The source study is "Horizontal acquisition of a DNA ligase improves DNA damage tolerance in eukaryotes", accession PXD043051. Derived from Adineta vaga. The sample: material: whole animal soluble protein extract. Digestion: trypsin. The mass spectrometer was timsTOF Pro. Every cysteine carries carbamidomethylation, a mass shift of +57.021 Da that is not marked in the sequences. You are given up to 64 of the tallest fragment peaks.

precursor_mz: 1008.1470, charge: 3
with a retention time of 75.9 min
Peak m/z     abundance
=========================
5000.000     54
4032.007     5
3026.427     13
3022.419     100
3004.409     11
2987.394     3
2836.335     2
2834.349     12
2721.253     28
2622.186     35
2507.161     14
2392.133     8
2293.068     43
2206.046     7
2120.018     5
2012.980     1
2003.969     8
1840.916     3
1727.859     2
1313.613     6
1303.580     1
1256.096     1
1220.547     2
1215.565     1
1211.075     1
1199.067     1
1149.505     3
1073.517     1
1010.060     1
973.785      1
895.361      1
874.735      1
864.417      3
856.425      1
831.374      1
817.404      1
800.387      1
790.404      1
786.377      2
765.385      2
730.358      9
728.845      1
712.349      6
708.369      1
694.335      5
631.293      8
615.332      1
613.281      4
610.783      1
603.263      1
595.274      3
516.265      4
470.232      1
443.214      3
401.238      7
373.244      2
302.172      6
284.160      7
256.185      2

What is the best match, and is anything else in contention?
* STLVDDVSSDYLSALHVASHCGNYNVAK, probability 0.99

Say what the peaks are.
284.160  b3-H2O
302.172  b3
373.244  a4
401.238  b4
443.214  int(LVDD)
516.265  b5
610.783  y11++
613.281  b6-H2O
631.293  b6
708.369  y6
712.349  b7-H2O
728.845  y13++
730.358  b7
765.385  y7
817.404  b8
864.417  y16++
1149.505  y10
1220.547  y11
1727.859  y16
1840.916  y17
2003.969  y18
2206.046  y20
2293.068  y21
2392.133  y22
2507.161  y23
2622.186  y24
2721.253  y25
2834.349  y26
3022.419  precursor

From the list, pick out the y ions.
y6, y7, y10, y11, y13, y16, y17, y18, y20, y21, y22, y23, y24, y25 and y26.

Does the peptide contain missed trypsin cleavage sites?
No.

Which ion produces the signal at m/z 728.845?
Ion: y13++. m/z: 728.845. Corresponds to the last 13 residues (HVASHCGNYNVAK), charge 2+.